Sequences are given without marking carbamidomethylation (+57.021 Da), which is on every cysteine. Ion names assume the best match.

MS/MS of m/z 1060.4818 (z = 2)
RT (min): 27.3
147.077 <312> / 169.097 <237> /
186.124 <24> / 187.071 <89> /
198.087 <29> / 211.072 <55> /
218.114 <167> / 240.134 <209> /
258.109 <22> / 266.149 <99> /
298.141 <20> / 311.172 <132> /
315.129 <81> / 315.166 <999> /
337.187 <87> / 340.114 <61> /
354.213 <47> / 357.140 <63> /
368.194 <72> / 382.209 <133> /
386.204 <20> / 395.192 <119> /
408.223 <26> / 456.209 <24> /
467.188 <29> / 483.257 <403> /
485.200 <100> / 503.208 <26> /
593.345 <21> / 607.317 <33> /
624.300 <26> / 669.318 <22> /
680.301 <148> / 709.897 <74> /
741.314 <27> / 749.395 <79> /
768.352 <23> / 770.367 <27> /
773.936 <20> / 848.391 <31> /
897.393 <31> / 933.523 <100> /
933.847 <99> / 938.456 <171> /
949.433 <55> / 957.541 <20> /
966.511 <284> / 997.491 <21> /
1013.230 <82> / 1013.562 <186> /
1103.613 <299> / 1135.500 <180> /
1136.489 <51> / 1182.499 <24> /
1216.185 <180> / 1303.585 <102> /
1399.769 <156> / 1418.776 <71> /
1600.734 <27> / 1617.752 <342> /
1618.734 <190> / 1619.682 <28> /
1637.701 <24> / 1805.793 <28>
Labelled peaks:
ion	m/z
y1 +Q	147.077
y2 +A	218.114
y3 +P	315.166
y4 +A	386.204
y5 +P	483.257
y7 +GE	669.318
y8 +T	770.367
y10 +PA	938.456
y18	1617.752
b2 +GE	187.071
b3 +Q	315.129
b5 +ST	503.208
b8 +PPA	768.352
b9 +E	897.393
b13	1182.499
b18	1637.701
b20 +PA	1805.793
y3-NH3	298.141
y4-H2O	368.194
y18-NH3	1600.734
b5-H2O	485.200
b18-H2O	1619.682
int(PA)	169.097
int(APA)	240.134
int(EQ)	258.109
int(PPA)	266.149
int(PAPA)	337.187
int(PPAE)	395.192
int(PATGE)	456.209
Possible identities:
1) GEQSTPPAEGGGNPATGEPAPAQ [99%]
PTMs: none | Calculated monoisotopic mass: 2118.9454 Da | Precursor mass error: +1.7 ppm | Share of listed intensity explained: 55% | Bond coverage: 13 of 22 | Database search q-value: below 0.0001 | Organism: Myxococcus xanthus | Precursor neutral mass: 2118.949 Da | Order taken from the database: G1-E2, S4-T5, P6-A8, G10-N13, P14-A15, G17-E18

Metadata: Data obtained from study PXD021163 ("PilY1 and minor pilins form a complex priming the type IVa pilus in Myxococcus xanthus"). The sample analysed here came from Myxococcus xanthus DK 1622. Recorded for this sample: strain: DK1622 derivative. The proteins were cleaved with trypsin. Data were collected on Q Exactive.